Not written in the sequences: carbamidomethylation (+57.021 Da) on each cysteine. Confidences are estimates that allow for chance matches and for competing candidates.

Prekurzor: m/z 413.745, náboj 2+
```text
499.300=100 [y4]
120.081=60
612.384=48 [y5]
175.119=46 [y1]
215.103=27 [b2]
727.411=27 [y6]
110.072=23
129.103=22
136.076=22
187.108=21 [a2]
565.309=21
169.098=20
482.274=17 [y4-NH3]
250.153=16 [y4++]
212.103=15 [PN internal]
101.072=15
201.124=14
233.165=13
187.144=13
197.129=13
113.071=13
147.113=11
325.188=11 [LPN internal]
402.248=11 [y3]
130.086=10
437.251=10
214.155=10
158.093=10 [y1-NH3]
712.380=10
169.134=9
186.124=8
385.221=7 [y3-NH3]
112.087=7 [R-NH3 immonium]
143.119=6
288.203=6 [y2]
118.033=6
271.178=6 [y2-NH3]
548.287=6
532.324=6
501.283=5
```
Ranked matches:
1. VDLPNLR | firm
Modifications: none; Cleavages seen: 6 of 6; Species: Neurospora crassa; Neutral mass: 825.475 Da; Residues the ladder does not order: none

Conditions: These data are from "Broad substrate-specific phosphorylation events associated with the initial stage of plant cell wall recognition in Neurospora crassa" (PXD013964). Sample: Neurospora crassa. Sample details: strain: FGSC 2489; genotype: wild type; medium: Vogel's salts, pre-grown on 2% sucrose; treatment: D-galacturonic acid + L-rhamnose; dose: 1 mM each; time: 2 minute. Proteolysis: trypsin. Source instrument: Q Exactive.